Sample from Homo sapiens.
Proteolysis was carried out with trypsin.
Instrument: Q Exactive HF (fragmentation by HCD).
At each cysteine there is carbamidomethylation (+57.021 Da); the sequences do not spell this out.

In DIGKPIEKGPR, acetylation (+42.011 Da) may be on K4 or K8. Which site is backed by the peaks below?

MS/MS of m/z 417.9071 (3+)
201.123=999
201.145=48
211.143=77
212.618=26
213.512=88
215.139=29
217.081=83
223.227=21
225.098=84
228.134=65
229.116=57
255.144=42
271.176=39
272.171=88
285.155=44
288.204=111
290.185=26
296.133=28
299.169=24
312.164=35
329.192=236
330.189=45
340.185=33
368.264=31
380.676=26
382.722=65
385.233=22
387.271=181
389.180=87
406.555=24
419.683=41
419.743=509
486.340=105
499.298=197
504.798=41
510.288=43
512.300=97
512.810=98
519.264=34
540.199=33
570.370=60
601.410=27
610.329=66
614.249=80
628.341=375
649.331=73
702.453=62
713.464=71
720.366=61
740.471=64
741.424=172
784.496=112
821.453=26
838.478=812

y7^2 at 419.743, y5 at 628.341 and y7 at 838.478 can be matched with the modification on K8, but not with it on K4. The peptide is DIGKPIEK[+42.0106]GPR; the site is K8.

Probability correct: 99%
Assignments:
| m/z | ion |
|---|---|
| 201.123 | a2 |
| 838.478 | y7 |
| 419.743 | y7^2 |
| 628.341 | y5 |
| 329.192 | y3 |
| 499.298 | y4 |
| 741.424 | y6 |
| 512.300 | y9^2 |
| 272.171 | y2 |
| 211.143 | int PI |
| 610.329 | y5-H2O |
| 228.134 | int K[+42.0106]G |
| 229.116 | b2 |
| 510.288 | int PIEK[+42.0106] |
| 255.144 | y2-NH3 |
| 312.164 | y3-NH3 |
| 340.185 | int PIE |
| 821.453 | y7-NH3 |